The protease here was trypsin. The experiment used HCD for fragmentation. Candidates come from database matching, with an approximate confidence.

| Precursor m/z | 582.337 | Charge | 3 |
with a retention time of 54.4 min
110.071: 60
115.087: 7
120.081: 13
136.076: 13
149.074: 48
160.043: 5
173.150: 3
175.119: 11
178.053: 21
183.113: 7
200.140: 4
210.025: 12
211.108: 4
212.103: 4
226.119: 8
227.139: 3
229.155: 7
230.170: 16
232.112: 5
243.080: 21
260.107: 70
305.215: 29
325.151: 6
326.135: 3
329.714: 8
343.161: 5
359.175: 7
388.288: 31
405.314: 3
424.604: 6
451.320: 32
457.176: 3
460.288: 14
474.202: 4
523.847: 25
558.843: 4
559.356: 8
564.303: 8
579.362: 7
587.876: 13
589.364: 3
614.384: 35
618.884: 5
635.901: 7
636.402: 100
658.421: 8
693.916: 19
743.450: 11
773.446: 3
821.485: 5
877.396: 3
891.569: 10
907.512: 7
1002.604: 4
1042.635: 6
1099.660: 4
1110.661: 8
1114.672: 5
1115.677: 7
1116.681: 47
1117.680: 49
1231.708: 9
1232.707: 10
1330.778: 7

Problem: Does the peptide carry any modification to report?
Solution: Yes. On the peptide: a TMTpro tag on K7 and a TMTpro tag on K9.

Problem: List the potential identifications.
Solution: {"MQVDPQK[+304.2071]YK[+304.2071]": 0.99}

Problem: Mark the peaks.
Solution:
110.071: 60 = unknown
115.087: 7 = unknown
120.081: 13 = unknown
136.076: 13 = imm(Y)
149.074: 48 = unknown
160.043: 5 = unknown
173.150: 3 = unknown
175.119: 11 = unknown
178.053: 21 = unknown
183.113: 7 = unknown
200.140: 4 = unknown
210.025: 12 = unknown
211.108: 4 = unknown
212.103: 4 = unknown
226.119: 8 = unknown
227.139: 3 = unknown
229.155: 7 = unknown
230.170: 16 = unknown
232.112: 5 = a2
243.080: 21 = b2-NH3
260.107: 70 = b2
305.215: 29 = whole tag
325.151: 6 = unknown
326.135: 3 = unknown
329.714: 8 = unknown
343.161: 5 = internal-QVD
359.175: 7 = b3
388.288: 31 = unknown
405.314: 3 = unknown
424.604: 6 = unknown
451.320: 32 = y1
457.176: 3 = b4-NH3
460.288: 14 = unknown
474.202: 4 = b4
523.847: 25 = y3^2+
558.843: 4 = unknown
559.356: 8 = unknown
564.303: 8 = unknown
579.362: 7 = y4-NH3^2+
587.876: 13 = y4^2+
589.364: 3 = unknown
614.384: 35 = y2
618.884: 5 = unknown
635.901: 7 = unknown
636.402: 100 = y5^2+
658.421: 8 = internal-PQK[+304.2071]
693.916: 19 = y6^2+
743.450: 11 = y7^2+
773.446: 3 = internal-DPQK[+304.2071]
821.485: 5 = internal-PQK[+304.2071]Y
877.396: 3 = unknown
891.569: 10 = unknown
907.512: 7 = unknown
1002.604: 4 = unknown
1042.635: 6 = unknown
1099.660: 4 = unknown
1110.661: 8 = unknown
1114.672: 5 = unknown
1115.677: 7 = unknown
1116.681: 47 = unknown
1117.680: 49 = unknown
1231.708: 9 = unknown
1232.707: 10 = unknown
1330.778: 7 = unknown

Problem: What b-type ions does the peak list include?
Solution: b2, b3 and b4.

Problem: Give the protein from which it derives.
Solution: Solute carrier family 25 member 3 (Slc25a3, Q8VEM8, Mus musculus), residues 88 to 96.